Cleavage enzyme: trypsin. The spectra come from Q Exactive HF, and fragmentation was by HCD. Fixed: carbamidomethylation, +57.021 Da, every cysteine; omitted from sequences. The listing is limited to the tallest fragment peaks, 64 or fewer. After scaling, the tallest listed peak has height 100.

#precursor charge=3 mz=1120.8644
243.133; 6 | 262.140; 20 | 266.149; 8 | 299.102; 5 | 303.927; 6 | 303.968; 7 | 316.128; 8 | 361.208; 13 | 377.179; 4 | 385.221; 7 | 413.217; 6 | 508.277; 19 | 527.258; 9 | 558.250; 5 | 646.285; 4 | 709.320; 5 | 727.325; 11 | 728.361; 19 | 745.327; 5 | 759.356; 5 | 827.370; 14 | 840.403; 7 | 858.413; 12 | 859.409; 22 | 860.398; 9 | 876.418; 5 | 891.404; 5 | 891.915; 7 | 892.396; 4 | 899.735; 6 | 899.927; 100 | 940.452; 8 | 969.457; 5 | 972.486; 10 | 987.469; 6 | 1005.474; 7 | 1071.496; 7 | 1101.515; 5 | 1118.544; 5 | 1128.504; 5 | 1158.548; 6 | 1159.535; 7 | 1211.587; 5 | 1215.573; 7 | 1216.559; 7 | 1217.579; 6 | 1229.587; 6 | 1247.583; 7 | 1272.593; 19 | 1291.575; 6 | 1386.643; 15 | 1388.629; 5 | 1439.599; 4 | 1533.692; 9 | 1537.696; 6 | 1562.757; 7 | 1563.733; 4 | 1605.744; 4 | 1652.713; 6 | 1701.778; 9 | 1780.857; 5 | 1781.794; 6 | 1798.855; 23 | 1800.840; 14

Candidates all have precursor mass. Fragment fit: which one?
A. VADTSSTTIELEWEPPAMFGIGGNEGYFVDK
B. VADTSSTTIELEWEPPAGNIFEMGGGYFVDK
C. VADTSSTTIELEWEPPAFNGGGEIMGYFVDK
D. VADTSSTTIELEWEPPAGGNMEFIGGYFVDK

Answer: C (VADTSSTTIELEWEPPAFNGGGEIMGYFVDK). Matched b and y ions by option: 12 for A, 12 for B, 19 for C and 12 for D.

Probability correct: 90%
Fragment annotation: 262.140 [y2] | 361.208 [y3] | 508.277 [y4] | 728.361 [y6] | 859.409 [y7] | 972.486 [y8] | 1101.515 [y9] | 1158.548 [y10] | 1215.573 [y11] | 1272.593 [y12] | 1386.643 [y13] | 1533.692 [y14] | 1701.778 [y16] | 1798.855 [y17] | 899.927 [y17²⁺] | 876.418 [b9] | 1005.474 [b10] | 1118.544 [b11] | 1247.583 [b12] | 1780.857 [y17-H2O] | 891.404 [y17-NH3²⁺] | 745.327 [b8-H2O] | 858.413 [b9-H2O] | 987.469 [b10-H2O] | 1229.587 [b12-H2O] | 243.133 [IE internal] | 266.149 [PPA internal] | 316.128 [EW internal] | 413.217 [PPAF internal] | 527.258 [PPAFN internal]